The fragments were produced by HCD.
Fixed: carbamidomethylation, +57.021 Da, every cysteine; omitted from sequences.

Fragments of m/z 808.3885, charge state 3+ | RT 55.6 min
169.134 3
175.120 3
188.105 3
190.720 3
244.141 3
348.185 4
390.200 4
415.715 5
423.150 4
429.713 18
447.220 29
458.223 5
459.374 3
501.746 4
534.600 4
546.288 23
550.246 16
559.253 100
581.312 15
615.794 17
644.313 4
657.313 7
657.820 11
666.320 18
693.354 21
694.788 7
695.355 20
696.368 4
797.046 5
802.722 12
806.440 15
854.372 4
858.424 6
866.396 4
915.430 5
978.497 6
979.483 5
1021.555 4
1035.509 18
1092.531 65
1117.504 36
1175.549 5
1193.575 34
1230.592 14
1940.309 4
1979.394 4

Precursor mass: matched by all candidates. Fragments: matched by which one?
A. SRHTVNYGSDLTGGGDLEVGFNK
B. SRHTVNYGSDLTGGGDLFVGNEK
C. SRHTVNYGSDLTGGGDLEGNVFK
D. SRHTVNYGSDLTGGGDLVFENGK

Candidate B. Matched b and y ions: 20 for A, 23 for B, 20 for C and 21 for D.

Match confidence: very strong
Interpreted peaks: [(390.200, "y3"), (447.220, "y4"), (546.288, "y5"), (693.354, "y6"), (806.440, "y7"), (978.497, "y9"), (1035.509, "y10"), (1092.531, "y11"), (1193.575, "y12"), (244.141, "b2"), (581.312, "b5"), (695.355, "b6"), (348.185, "b6++"), (858.424, "b7"), (429.713, "b7++"), (915.430, "b8"), (458.223, "b8++"), (501.746, "b9++"), (1117.504, "b10"), (559.253, "b10++"), (1230.592, "b11"), (615.794, "b11++"), (666.320, "b12++"), (1175.549, "y12-H2O"), (550.246, "b10-H2O++"), (657.313, "b12-H2O++"), (657.820, "b12-NH3++"), (802.722, "prec-NH3+++"), (423.150, "int(YGSD)")]